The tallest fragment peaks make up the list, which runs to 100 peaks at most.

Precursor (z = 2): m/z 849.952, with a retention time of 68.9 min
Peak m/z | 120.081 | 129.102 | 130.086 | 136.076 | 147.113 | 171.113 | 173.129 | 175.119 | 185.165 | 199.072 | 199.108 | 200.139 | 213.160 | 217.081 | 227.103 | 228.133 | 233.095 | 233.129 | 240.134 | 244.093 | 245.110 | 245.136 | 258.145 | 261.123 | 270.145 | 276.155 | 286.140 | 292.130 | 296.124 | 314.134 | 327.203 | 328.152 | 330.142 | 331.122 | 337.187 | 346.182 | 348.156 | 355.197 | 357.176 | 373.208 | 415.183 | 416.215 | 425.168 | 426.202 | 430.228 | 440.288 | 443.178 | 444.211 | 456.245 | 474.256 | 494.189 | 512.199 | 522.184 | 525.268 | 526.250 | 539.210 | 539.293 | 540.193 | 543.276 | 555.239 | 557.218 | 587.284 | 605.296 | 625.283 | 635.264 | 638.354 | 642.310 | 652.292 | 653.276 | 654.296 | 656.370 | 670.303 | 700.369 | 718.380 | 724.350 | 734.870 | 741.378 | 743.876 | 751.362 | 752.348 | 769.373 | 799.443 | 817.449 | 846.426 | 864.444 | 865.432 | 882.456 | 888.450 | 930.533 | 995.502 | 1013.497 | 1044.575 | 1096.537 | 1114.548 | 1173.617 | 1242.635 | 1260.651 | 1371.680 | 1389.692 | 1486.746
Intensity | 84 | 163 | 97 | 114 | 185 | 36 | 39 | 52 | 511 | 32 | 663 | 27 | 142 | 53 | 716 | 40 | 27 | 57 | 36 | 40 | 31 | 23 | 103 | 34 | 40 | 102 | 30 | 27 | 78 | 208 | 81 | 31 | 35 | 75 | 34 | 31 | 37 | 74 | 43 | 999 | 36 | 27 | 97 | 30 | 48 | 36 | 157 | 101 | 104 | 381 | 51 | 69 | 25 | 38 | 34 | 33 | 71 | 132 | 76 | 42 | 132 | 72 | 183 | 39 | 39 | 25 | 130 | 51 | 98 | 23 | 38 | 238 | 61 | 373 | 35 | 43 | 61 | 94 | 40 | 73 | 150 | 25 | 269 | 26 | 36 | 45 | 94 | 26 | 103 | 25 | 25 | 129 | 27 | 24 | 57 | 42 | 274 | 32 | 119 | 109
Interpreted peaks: 147.11 is y1 | 276.16 is y2 | 373.21 is y3 | 474.26 is y4 | 605.30 is y5 | 718.38 is y6 | 817.45 is y7 | 930.53 is y8 | 1044.58 is y9 | 1173.62 is y10 | 1260.65 is y11 | 1389.69 is y12 | 1486.75 is y13 | 743.88 is y13^2 | 213.16 is b2 | 769.37 is b7 | 882.46 is b8 | 129.10 is y1-H2O | 130.09 is y1-NH3 | 258.15 is y2-H2O | 355.20 is y3-H2O | 456.25 is y4-H2O | 587.28 is y5-H2O | 700.37 is y6-H2O | 799.44 is y7-H2O | 1242.64 is y11-H2O | 1371.68 is y12-H2O | 734.87 is y13-H2O^2 | 751.36 is b7-H2O | 752.35 is b7-NH3 | 864.44 is b8-H2O | 865.43 is b8-NH3 | 185.17 is a2 | 741.38 is a7 | 171.11 is int(TP-CO) | 199.07 is int(ES-H2O) | 199.11 is int(TP) | 200.14 is int(NL-CO) | 217.08 is int(ES) | 227.10 is int(PE) | 228.13 is int(NL) | 233.10 is int(MT) | 244.09 is int(EN) | 296.12 is int(PES-H2O) | 314.13 is int(PES) | 327.20 is int(NLV) | 328.15 is int(TPE) | 331.12 is int(SEN) | 346.18 is int(LMT) | 357.18 is int(ENL) | 440.29 is int(NLVL) | 443.18 is int(PESE) | 444.21 is int(SENL) | 557.22 is int(PESEN) | 670.30 is int(PESENL)
Hits: {"IVPESENLVLMTPEK": 0.99}
Mods: none | Explained intensity: 80% | Protein: Coenzyme A disulfide reductase, putative (TDE_0153, Q73RD6) | Protein positions: 53-67 | Species: Treponema denticola | Observed mass: 1697.889 Da

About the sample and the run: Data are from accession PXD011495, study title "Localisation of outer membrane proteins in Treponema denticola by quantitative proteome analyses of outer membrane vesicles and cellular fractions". Taxon: Treponema denticola ATCC 35405. Sample details: strain: ATCC 35405. Digestion of the proteins employed trypsin. Spectra from Q Exactive.